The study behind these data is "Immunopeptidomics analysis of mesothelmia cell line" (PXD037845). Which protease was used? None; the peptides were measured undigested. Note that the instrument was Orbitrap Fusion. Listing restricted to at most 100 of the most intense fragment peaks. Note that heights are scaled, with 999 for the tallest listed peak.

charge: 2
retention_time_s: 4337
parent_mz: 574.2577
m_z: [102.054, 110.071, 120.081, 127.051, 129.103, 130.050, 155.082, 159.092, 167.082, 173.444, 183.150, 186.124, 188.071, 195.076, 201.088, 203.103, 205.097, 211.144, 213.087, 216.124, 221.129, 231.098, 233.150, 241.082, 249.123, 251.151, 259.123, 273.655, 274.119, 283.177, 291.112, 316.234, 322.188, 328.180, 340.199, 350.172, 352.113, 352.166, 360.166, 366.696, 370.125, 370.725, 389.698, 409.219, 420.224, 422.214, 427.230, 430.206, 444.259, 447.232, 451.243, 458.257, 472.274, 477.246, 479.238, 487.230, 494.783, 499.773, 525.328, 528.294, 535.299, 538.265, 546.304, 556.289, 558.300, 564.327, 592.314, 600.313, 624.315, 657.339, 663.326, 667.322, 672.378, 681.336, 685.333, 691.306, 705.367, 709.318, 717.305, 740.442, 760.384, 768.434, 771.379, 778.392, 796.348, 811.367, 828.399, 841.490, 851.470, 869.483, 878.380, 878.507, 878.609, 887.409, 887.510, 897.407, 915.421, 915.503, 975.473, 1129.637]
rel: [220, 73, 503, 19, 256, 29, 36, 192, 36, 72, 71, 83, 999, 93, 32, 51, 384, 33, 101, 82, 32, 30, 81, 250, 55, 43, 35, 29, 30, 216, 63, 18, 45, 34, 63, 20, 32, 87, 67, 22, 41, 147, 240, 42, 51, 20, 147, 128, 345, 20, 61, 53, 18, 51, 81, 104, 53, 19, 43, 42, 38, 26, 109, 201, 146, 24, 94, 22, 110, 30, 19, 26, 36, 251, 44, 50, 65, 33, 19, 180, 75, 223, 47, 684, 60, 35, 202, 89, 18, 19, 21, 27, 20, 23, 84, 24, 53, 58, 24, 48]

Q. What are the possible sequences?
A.
- [Gln->pyro-Glu]-QEEPGKGSFW (0.99)

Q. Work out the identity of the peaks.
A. 102.054 -> immonium E; 120.081 -> immonium F; 159.092 -> immonium W; 205.097 -> y1; 213.087 -> a2; 241.082 -> b2; 283.177 -> int(PGK); 340.199 -> int(PGKG); 352.113 -> b3-H2O; 352.166 -> y2; 370.125 -> b3; 389.698 -> y7++; 420.224 -> int(KGSF); 427.230 -> int(PGKGS); 624.315 -> y5; 663.326 -> y6-H2O; 681.336 -> y6; 691.306 -> b7-H2O; 709.318 -> b7; 760.384 -> y7-H2O; 778.392 -> y7; 796.348 -> b8